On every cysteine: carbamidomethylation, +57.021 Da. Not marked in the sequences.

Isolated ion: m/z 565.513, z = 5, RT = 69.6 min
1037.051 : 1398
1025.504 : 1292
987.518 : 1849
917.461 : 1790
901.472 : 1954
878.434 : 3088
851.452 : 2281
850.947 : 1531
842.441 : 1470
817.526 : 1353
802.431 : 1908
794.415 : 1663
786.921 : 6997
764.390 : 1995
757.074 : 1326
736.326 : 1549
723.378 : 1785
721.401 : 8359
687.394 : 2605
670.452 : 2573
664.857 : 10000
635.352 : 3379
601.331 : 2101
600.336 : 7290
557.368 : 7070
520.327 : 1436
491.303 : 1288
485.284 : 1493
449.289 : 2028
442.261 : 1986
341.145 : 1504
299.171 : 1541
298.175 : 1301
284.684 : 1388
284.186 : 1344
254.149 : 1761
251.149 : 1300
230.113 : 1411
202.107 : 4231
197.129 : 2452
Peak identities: 491.303 [y8(2+)], 600.336 [y10(2+)], 664.857 [y11(2+)], 721.401 [y12(2+)], 786.921 [y13(2+)], 850.947 [y14(2+)], 901.472 [y15(2+)], 987.518 [y17(2+)], 1037.051 [y18(2+)], 757.074 [y20(3+)], 299.171 [b3], 842.441 [y14-NH3(2+)], 635.352 [b7-NH3], 197.129 [internal PV], 230.113 [internal TQ], 851.452 [y14(2+) isotope]
Match: ANIAGKPVVTATQMLESMIKNPRPTR
Probability: 90%
Close rivals: none close
Formula: C121H211N37O36S2 | Monoisotopic mass: 2822.5259 Da | Matched intensity: 52% | Bonds covered: 11 of 25 | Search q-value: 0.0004 | Species: Ectocarpus siliculosus | Neutral mass: 2822.529 Da | Stretches of unproven order: A1-I3, A4-K6, P7-V8, T10-A11, S17-M18, I19-R26

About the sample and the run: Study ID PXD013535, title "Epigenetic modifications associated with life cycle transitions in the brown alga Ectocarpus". The sample derives from Ectocarpus siliculosus. Conditions of this sample: strain: Ec32; material: histones from isolated nuclei; extract: acid-extracted histones, SDS-PAGE gel band, protease digest. Digestion enzyme: trypsin. Acquisition details: instrument Q Exactive HF-X, fragmentation HCD.